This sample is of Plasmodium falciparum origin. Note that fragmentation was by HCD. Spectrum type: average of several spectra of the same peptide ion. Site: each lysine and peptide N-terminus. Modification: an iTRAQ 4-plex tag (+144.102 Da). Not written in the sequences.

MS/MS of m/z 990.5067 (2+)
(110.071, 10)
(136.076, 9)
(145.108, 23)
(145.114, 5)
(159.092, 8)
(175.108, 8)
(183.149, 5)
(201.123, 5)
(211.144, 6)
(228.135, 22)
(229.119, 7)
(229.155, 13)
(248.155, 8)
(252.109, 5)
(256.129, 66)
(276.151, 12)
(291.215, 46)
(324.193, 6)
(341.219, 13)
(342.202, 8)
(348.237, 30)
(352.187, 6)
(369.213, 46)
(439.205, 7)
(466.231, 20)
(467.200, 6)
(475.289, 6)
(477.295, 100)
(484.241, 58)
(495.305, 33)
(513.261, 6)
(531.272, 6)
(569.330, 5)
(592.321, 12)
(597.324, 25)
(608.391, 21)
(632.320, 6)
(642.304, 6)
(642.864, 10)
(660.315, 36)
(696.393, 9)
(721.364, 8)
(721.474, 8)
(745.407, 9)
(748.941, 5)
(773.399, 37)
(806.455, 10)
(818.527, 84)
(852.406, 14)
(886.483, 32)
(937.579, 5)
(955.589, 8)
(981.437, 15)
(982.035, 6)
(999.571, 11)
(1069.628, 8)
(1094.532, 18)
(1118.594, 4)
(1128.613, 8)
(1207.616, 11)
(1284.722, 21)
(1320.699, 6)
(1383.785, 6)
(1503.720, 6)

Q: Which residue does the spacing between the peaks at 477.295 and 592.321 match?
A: The distance between the peaks is 115.026, which fits the residue mass of aspartate (D), 115.027.

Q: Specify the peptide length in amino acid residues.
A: The peptide has 14 residues.

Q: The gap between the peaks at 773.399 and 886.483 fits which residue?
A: The spacing comes out at 113.084. That corresponds to leucine or isoleucine (L/I), residue mass 113.084.

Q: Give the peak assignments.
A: 291.215 y1; 477.295 y2; 592.321 y3; 721.364 y4; 852.406 y5; 1094.532 y7; 1207.616 y8; 1320.699 y9; 276.151 b1; 531.272 b4; 660.315 b5; 773.399 b6; 886.483 b7; 999.571 b8; 1128.613 b9; 1503.720 b12; 513.261 b4-18; 642.304 b5-18; 248.155 a1; 632.320 a5; 745.407 a6; 256.129 internal-GPT; 159.092 imm W; 145.108 whole tag

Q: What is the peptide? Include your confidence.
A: MGPTELLIEMEDWK
Posterior probability: 99%

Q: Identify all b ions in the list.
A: b1, b4, b5, b6, b7, b8, b9 and b12.

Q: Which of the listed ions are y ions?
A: y1, y2, y3, y4, y5, y7, y8 and y9.

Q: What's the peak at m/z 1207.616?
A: m/z 1207.616 corresponds to y8, i.e. the last 8 residues (LIEMEDWK), charge 1+.